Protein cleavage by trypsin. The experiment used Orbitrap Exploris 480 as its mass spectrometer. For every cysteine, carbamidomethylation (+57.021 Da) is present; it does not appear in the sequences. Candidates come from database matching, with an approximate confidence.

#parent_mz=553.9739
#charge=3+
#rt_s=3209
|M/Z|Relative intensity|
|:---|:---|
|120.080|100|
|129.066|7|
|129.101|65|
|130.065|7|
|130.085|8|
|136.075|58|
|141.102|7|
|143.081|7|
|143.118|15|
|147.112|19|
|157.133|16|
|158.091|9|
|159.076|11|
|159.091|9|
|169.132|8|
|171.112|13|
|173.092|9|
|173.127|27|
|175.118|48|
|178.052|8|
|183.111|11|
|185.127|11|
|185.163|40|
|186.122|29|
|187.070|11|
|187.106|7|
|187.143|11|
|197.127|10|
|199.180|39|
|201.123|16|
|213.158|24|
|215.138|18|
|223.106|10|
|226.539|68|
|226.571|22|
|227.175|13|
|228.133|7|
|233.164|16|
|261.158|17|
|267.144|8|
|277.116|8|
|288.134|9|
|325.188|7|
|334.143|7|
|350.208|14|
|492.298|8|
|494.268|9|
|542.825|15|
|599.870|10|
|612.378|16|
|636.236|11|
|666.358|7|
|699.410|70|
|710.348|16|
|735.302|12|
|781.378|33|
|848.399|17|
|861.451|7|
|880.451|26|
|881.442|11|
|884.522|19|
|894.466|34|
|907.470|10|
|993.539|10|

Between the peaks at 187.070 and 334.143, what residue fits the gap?
Peak-to-peak difference 147.073; matches phenylalanine (F), residue mass 147.068.

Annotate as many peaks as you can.
y1+ 175.12, y6+ 699.41, y6++ 350.21, y8+ 884.52, y9++ 492.30, y10++ 542.83, b2+ 187.07, b3+ 334.14, y1-NH3+ 158.09, a2+ 159.08, immonium F 120.08

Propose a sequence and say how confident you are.
1) EGFELTVGKPQVVTR (prob. 0.99)

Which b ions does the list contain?
b2 and b3.